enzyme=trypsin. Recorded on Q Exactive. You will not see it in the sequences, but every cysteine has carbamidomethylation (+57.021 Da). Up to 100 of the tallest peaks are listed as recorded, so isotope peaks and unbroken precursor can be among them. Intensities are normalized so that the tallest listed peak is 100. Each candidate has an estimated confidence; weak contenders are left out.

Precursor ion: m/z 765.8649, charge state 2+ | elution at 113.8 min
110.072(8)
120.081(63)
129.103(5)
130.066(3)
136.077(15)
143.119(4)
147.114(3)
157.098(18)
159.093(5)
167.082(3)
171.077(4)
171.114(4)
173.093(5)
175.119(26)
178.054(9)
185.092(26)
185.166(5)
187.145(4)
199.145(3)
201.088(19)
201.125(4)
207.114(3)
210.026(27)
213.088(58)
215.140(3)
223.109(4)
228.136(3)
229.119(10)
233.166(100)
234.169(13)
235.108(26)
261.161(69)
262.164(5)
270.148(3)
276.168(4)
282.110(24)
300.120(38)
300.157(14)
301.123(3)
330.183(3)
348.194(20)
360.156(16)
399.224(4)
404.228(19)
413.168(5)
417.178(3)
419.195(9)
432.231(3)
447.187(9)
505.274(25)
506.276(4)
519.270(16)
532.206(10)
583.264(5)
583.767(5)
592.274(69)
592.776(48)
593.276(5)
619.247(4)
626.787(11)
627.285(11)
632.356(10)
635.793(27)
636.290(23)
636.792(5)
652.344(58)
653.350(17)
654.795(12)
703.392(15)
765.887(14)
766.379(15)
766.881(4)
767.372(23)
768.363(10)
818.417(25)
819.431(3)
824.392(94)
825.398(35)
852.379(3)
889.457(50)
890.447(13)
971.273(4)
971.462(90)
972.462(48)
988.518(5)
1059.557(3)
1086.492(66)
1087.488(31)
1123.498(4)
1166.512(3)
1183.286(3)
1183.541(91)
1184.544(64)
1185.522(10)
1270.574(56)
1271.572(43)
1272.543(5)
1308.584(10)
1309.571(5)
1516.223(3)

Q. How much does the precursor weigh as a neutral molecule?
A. 1529.715 Da [(m/z − 1.00728) × 2].

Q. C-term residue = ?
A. Arginine (R)

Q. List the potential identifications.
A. LFSPDFGDFTGATR
P(correct): 0.99

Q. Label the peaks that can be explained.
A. y1 175.119; y2 276.168; y4 404.228; y5 505.274; y6 652.344; y8 824.392; y9 971.462; y10 1086.492; y11 1183.541; y11++ 592.274; y12 1270.574; y12++ 635.793; b2 261.161; b3 348.194; y11-H2O++ 583.264; y11-NH3++ 583.767; y12-H2O++ 626.787; b3-H2O 330.183; b11-H2O 1166.512; a2 233.166; int. SP-CO 157.098; int. SP-H2O 167.082; int. AT 173.093; int. SP 185.092; int. FS-CO 207.114; int. PD 213.088; int. FS 235.108; int. SPD-H2O 282.110; int. SPD 300.120; int. PDF 360.156; int. PDFG 417.178; int. FSPD 447.187; int. PDFGD 532.206; imm F 120.081; a2 iso1 234.169; b2 iso1 262.164; int. SPD iso1 301.123; y5 iso1 506.276; y11++ iso1 592.776; y11++ iso2 593.276; y12-H2O++ iso1 627.285; y12++ iso1 636.290; y12++ iso2 636.792; y6 iso1 653.350; y8 iso1 825.398; y9 iso1 972.462; y10 iso1 1087.488; y11 iso1 1184.544; y12 iso1 1271.572

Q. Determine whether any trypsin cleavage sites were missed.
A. None were missed.